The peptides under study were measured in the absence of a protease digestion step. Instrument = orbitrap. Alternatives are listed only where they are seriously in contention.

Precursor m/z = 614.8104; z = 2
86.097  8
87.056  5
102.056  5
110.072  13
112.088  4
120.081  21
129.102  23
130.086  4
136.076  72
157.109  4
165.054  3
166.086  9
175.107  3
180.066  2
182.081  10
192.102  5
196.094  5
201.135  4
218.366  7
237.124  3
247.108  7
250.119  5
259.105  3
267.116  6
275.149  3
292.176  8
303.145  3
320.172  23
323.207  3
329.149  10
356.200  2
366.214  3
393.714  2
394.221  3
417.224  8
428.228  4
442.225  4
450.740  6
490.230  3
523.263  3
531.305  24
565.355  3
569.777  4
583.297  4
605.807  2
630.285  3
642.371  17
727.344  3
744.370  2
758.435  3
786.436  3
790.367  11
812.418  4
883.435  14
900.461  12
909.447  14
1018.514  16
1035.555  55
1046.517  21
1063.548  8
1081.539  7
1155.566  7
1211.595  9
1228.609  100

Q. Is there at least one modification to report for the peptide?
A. No.

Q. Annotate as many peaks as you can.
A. 166.086 -> y1, 329.149 -> y2, 909.447 -> y8, 320.172 -> b2, 417.224 -> b3, 642.371 -> b5, 393.714 -> b7^2, 900.461 -> b8, 450.740 -> b8^2, 303.145 -> b2-NH3, 356.200 -> b6-H2O^2, 883.435 -> b8-NH3, 442.225 -> b8-NH3^2, 1046.517 -> b9-NH3, 523.263 -> b9-H2O^2, 292.176 -> a2, 605.807 -> precursor-H2O^2, 1228.609 -> precursor, 259.105 -> int(SGN), 323.207 -> int(PPK), 87.056 -> imm(N), 112.088 -> imm(R-NH3), 120.081 -> imm(F), 136.076 -> imm(Y)

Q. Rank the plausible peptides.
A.
  RYPPKSGNYF (prob. 0.99)